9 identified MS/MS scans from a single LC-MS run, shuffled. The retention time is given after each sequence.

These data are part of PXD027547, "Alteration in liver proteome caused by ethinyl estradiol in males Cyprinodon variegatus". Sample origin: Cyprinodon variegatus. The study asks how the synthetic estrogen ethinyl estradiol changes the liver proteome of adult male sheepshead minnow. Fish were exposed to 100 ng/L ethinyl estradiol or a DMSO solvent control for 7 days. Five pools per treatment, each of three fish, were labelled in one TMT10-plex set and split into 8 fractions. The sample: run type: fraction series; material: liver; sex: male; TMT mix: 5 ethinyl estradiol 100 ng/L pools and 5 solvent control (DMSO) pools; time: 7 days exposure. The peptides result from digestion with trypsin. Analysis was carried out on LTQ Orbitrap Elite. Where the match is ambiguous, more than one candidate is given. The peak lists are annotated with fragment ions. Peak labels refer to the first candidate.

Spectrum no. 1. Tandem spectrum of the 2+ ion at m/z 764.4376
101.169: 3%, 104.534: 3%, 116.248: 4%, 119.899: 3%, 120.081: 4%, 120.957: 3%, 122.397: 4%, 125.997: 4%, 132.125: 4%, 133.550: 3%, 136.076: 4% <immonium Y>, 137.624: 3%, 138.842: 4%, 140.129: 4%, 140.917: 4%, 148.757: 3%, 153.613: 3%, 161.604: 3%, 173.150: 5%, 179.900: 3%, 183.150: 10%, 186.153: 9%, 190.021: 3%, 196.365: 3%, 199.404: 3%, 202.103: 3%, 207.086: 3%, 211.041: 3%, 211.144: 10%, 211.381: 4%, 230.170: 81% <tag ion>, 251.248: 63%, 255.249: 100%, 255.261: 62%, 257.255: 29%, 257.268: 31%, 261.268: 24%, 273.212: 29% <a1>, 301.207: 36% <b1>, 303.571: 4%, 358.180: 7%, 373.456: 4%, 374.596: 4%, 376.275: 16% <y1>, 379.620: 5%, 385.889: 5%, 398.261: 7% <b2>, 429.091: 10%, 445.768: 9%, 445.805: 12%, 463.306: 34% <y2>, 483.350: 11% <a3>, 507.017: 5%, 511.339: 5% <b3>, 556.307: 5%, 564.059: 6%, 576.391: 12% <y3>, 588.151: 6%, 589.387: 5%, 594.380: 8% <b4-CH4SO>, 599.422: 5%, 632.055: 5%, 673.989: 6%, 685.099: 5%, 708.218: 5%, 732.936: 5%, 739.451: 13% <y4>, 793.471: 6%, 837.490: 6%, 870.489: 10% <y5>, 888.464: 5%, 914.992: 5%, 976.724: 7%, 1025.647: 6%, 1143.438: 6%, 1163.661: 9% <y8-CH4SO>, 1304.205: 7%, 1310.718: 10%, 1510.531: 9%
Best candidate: (+229.16)-APLM(+15.99)MYISK(+229.16)
Probability: 95%
Other contenders: none found
RT (min): 121.8

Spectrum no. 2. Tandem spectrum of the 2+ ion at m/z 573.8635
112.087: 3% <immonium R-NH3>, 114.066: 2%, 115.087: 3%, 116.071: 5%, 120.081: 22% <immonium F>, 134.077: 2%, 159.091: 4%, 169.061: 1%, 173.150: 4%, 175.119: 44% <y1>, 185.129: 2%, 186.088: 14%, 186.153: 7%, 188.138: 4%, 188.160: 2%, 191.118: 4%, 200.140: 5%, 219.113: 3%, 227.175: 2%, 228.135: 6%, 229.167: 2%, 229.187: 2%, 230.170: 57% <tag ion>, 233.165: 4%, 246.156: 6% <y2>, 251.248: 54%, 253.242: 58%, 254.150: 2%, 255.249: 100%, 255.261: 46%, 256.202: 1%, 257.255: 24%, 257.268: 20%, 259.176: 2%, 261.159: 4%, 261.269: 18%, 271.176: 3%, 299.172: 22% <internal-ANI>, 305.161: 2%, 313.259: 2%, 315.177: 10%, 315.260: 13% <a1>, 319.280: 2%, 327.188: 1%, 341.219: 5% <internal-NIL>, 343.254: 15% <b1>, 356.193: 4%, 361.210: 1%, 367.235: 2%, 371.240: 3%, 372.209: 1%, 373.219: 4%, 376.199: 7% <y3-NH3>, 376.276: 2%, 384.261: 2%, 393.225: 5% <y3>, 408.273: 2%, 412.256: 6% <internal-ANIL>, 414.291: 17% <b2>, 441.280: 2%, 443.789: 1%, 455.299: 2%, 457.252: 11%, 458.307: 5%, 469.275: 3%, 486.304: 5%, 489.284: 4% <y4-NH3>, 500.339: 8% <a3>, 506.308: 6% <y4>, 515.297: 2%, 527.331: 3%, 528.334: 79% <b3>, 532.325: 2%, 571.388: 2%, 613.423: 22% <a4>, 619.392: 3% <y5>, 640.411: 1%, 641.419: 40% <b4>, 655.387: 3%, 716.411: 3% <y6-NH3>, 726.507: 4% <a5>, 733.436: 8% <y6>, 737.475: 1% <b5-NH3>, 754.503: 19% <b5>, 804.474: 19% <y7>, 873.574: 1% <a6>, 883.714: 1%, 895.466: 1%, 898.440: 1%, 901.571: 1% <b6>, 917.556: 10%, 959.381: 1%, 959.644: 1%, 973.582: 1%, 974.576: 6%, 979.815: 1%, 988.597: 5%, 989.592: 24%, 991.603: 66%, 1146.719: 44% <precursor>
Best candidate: (+229.16)-LANILFAR
Probability: 99%
Other contenders: none found
RT (min): 139.5

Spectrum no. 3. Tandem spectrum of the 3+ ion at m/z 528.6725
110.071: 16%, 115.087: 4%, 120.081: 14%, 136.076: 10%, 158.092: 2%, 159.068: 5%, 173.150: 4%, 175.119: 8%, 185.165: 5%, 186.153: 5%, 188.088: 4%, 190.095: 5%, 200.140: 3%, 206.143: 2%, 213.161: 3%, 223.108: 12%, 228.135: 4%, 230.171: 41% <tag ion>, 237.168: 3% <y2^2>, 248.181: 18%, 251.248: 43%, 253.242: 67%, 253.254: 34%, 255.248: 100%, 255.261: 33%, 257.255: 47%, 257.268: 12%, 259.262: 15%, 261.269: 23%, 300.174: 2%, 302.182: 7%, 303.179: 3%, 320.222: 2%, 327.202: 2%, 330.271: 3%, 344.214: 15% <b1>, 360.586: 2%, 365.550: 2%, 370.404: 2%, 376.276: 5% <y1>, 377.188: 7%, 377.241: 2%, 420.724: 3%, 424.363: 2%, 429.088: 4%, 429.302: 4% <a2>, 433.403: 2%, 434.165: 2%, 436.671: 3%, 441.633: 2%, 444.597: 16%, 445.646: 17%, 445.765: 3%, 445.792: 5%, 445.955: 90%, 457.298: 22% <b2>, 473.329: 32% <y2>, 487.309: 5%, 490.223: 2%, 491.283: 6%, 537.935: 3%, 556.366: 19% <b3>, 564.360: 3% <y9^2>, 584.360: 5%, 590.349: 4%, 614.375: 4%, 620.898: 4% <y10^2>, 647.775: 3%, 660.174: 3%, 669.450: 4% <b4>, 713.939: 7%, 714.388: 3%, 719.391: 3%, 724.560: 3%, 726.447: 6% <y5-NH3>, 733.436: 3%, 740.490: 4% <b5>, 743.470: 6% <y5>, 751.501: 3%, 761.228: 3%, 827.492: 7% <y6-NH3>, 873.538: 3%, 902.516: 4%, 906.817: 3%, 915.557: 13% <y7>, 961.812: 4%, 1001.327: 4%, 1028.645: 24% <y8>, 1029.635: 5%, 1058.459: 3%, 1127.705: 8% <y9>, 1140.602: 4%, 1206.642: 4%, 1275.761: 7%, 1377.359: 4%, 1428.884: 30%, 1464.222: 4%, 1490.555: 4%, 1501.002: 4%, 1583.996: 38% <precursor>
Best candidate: (+229.16)-NIVIATGGRPK(+229.16)
Probability: 99%
Other contenders: none found
RT (min): 73.9

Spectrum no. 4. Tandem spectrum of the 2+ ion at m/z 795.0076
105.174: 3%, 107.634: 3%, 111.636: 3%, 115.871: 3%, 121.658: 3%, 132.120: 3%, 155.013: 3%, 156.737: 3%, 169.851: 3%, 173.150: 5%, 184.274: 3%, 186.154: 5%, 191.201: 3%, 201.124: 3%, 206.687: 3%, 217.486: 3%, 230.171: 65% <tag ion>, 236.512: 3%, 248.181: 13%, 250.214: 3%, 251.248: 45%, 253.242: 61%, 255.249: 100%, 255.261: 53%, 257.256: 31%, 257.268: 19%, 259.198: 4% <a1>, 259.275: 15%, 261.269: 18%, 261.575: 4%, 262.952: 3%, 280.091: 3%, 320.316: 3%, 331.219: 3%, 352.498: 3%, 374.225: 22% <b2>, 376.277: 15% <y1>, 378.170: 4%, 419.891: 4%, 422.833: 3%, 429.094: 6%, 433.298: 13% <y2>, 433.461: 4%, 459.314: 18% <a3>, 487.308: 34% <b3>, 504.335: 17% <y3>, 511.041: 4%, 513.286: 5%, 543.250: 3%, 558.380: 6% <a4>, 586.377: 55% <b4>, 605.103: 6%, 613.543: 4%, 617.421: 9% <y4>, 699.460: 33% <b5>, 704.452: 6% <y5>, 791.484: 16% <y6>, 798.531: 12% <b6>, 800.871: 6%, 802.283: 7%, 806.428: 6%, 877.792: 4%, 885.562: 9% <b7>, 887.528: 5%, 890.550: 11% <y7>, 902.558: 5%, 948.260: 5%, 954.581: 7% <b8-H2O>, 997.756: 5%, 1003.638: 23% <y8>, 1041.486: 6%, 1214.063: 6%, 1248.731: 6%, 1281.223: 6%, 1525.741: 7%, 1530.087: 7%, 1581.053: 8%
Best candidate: (+229.16)-GSLVIVSSIAGK(+229.16)
Probability: 99%
Other contenders: none found
RT (min): 131.1

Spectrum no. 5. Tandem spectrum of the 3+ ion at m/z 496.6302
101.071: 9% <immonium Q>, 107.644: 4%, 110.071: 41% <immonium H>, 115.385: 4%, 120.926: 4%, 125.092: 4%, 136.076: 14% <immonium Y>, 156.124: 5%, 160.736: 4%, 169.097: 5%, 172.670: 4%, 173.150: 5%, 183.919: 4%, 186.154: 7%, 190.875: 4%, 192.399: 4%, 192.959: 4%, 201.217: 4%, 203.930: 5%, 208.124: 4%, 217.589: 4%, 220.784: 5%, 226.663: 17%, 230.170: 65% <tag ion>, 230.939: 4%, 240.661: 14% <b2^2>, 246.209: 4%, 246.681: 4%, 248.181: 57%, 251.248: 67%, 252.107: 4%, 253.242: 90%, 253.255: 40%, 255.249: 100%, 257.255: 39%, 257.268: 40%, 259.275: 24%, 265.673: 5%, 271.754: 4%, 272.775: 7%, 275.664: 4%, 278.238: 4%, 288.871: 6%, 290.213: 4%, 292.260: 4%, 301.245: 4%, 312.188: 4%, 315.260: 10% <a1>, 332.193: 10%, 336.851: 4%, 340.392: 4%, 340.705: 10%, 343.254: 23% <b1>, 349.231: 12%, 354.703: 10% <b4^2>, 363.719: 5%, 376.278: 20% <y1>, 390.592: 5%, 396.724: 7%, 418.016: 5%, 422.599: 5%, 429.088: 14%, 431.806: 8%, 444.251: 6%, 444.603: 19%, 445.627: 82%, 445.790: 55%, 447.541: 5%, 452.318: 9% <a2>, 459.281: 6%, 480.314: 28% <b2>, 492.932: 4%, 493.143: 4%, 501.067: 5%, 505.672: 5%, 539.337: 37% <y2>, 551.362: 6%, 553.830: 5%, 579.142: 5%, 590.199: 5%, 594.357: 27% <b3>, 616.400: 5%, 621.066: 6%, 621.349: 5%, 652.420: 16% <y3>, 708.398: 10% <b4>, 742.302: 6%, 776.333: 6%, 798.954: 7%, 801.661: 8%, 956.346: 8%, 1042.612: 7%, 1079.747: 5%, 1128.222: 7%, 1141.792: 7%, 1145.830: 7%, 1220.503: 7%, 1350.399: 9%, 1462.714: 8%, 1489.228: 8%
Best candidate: (+229.16)-LHNNQLYK(+229.16)
Probability: 99%
Other contenders: none found
RT (min): 64.1

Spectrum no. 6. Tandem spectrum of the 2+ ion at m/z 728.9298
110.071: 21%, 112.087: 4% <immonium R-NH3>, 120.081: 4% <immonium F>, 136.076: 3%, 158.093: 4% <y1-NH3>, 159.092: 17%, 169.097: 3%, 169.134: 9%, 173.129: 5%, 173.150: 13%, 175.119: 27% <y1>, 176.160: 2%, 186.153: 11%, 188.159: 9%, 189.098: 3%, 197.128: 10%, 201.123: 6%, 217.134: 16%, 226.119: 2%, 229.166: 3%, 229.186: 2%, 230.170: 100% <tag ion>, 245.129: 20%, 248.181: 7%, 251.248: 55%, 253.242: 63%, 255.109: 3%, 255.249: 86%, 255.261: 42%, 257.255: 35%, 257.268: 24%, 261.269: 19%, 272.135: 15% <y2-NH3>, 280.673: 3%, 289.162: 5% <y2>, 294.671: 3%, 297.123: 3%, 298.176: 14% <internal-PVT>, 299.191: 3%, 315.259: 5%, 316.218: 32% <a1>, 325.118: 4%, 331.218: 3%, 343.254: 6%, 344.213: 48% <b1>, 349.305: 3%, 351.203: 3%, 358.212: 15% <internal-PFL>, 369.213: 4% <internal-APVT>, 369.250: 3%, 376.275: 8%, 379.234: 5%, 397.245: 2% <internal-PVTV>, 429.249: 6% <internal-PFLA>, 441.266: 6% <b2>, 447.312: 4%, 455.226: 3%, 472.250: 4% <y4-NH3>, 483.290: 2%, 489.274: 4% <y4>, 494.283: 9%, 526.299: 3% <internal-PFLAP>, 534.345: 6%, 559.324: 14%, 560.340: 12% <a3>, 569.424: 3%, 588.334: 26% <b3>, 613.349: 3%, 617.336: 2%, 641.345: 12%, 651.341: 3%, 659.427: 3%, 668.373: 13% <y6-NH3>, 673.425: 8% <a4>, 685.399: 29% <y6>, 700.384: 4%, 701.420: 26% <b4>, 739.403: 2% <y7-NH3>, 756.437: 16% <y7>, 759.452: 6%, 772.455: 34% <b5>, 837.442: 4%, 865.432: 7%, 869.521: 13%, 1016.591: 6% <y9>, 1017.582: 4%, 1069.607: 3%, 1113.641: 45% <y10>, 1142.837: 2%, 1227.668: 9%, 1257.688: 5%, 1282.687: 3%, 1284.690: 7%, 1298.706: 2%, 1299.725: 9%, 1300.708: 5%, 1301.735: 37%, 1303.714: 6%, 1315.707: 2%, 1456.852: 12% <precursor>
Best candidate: (+229.16)-NPFLAPVTVNR
Probability: 99%
Other contenders: none found
RT (min): 116.3

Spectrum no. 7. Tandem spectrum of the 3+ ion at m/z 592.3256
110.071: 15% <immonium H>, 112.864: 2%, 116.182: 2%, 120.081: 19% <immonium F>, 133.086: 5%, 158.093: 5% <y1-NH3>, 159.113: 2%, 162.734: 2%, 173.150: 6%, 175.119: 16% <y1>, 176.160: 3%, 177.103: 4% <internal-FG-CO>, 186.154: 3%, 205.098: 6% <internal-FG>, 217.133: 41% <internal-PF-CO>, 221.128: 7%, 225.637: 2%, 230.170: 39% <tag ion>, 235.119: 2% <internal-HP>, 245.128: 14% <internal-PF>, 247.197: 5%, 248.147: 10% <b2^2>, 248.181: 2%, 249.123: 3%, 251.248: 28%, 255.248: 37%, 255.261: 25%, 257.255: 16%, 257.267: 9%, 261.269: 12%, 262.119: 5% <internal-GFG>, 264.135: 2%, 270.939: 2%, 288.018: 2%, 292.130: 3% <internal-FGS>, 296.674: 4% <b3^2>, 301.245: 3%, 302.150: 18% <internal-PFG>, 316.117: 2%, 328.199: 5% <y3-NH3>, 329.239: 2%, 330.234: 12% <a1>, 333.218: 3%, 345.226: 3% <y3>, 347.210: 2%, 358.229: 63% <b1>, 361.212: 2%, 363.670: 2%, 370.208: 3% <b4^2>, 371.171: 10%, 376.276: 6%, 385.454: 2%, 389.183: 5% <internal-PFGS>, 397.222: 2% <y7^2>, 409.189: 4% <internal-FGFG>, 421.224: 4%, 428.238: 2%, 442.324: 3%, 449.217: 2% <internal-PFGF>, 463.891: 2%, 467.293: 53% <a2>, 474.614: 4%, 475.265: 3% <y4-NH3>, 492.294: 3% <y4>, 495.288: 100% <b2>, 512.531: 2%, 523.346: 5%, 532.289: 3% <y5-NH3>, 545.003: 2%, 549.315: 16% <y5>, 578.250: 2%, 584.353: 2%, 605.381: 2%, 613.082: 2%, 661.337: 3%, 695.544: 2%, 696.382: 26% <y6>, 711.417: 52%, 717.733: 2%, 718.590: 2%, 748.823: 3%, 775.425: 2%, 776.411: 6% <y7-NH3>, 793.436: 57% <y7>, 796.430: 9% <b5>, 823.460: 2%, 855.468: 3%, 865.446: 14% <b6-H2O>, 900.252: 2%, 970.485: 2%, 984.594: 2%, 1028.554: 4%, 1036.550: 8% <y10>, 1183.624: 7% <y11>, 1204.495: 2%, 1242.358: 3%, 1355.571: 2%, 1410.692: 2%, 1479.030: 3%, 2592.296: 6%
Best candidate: (+229.16)-QHPFGSVPFGFGIR
Probability: 99%
Other contenders: none found
RT (min): 123.6

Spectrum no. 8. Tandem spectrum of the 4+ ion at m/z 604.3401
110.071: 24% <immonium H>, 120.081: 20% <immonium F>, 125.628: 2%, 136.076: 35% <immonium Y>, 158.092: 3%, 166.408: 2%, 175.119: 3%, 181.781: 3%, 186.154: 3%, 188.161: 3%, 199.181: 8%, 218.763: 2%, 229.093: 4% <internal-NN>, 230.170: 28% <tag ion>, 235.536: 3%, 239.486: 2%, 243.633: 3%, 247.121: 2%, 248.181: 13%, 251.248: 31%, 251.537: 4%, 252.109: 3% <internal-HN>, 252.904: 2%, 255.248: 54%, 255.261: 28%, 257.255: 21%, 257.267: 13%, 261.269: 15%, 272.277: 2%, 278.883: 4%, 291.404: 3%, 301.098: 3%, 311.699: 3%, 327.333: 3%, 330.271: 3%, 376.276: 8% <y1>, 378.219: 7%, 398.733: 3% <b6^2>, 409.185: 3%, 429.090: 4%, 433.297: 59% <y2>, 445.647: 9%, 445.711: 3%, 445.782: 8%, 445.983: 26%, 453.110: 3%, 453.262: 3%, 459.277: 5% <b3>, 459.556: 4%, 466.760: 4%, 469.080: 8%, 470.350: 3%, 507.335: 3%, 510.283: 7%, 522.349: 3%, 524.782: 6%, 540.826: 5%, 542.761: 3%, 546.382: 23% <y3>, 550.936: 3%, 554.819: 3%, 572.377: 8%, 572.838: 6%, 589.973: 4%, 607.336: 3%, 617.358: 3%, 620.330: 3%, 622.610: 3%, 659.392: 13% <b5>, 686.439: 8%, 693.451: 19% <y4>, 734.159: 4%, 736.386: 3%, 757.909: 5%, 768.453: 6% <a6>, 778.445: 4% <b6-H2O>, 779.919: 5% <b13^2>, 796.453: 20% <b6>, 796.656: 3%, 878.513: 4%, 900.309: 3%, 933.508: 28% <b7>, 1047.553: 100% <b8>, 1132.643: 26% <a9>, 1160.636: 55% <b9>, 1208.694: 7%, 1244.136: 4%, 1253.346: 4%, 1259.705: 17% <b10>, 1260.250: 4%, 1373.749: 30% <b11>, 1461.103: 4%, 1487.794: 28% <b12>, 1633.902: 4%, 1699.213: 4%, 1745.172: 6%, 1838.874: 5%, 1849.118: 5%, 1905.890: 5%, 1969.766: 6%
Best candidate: (+229.16)-GATLSHHNIVNNAYFIGK(+229.16)
Probability: 99%
Other contenders: none found
RT (min): 93.0

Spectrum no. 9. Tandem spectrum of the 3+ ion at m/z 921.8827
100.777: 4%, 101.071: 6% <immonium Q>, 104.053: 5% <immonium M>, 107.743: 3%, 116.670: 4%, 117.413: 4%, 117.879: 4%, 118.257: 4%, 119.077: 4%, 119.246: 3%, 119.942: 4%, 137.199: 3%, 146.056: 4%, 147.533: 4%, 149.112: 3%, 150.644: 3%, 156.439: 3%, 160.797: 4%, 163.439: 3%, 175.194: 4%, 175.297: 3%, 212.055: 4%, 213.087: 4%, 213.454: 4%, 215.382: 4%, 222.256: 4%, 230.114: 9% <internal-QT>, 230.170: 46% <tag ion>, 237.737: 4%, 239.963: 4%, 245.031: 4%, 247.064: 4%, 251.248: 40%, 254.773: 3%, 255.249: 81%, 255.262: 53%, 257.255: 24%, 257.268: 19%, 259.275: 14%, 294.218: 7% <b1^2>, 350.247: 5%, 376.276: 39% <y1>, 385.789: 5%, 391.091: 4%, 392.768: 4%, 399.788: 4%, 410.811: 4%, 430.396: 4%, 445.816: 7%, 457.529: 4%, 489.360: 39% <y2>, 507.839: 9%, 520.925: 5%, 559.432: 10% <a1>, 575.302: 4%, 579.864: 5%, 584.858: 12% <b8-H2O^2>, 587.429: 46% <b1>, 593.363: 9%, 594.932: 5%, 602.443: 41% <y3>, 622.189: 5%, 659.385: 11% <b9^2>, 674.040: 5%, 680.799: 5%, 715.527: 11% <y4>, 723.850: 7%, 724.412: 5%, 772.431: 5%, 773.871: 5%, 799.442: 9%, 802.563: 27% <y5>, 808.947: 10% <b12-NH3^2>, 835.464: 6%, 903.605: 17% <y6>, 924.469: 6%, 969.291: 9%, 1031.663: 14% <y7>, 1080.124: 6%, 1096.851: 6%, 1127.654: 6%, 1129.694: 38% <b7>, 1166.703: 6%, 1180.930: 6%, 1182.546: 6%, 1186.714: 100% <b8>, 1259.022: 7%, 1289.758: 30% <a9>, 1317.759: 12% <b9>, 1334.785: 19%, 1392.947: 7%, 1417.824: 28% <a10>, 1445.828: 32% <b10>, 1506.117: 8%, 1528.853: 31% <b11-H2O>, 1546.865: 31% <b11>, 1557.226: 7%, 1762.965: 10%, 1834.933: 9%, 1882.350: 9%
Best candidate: (+229.16)-K(+229.16)PIGSTSGMQTSVQTSLLLK(+229.16)
Probability: 99%
Other contenders: none found
RT (min): 120.6